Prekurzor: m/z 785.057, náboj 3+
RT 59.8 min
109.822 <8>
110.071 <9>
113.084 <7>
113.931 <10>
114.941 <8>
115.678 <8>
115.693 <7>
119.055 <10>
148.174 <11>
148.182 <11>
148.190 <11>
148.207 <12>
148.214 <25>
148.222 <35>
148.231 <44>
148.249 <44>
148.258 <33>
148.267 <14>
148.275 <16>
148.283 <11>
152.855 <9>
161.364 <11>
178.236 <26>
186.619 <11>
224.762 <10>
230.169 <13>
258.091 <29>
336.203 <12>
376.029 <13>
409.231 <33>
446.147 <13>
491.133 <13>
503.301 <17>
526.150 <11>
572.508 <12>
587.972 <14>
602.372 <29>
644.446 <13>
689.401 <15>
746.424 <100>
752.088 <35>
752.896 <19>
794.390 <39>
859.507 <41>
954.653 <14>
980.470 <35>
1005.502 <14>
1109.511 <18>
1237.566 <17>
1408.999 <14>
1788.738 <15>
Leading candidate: [+229.1629]-ATTVSGIPC[+57.0215]QEWGAQEPHR, 99%
Calculated mass: 2352.1484 Da
Bonds covered: 10 of 18
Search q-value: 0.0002
Source protein: Plasminogen (PLG, A0ABI7ZLQ3)
Protein positions: 496-514
Organism: Felis catus
Measured neutral mass: 2352.149 Da
Peaks accounted for:
ion	m/z
b6	746.424
b7	859.507
y7	794.390
y8	980.470
y3	409.231
b4	602.372
y9	1109.511
b3	503.301
y10	1237.566
b5	689.401
intact tag	230.169
immonium H	110.071

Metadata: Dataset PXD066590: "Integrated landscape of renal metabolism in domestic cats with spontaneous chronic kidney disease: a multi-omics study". Source species: Felis catus. The sample: material: kidney medulla. Cleaved with trypsin. Mass spectrometer: Orbitrap Fusion Lumos.